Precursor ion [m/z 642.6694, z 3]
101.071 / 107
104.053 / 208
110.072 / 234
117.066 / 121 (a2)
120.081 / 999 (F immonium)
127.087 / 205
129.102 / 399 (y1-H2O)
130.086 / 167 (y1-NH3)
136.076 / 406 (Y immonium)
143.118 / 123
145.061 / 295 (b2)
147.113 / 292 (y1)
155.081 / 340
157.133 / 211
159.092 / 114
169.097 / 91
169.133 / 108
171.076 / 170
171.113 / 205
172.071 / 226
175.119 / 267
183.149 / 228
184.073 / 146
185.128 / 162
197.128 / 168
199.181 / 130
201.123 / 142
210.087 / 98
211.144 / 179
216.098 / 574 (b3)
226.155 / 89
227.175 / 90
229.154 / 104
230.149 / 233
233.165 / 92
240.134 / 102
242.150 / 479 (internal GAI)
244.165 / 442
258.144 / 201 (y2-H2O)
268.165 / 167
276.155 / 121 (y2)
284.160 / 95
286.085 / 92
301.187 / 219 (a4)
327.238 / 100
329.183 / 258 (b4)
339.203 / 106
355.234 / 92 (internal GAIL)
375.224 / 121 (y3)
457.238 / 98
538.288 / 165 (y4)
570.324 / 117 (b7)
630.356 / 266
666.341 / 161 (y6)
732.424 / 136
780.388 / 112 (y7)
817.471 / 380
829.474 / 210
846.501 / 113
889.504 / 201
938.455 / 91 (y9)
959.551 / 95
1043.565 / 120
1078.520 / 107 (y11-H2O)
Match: SGAILGAIFGTGTNGAYVEK [confident, 99%]
Molecular formula: C86H136N22O28
Calculated monoisotopic mass: 1924.9894 Da
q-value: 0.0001
Source protein: glucokinase (NCU00575, Q7SF75)
Species: Neurospora crassa

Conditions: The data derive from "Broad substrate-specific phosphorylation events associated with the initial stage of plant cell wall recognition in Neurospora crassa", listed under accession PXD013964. The sample is from Neurospora crassa. The study asks how Neurospora crassa changes protein phosphorylation in the first minutes after sensing plant cell wall-related sugars. Sucrose-grown wild-type mycelium was starved briefly, then shifted for 2 min to D-galacturonic acid plus L-rhamnose, D-glucose, D-xylose, cellobiose or glucomannodextrins, or kept for 1 h without carbon, with 4 biological replicates. Global proteome and IMAC-enriched phosphoproteome were measured label-free. The sample: strain: FGSC 2489; genotype: wild type; medium: Vogel's salts, pre-grown on 2% sucrose; treatment: glucomannodextrins; dose: 2 mM; time: 2 minute. Cleavage enzyme: trypsin. The data come from Q Exactive.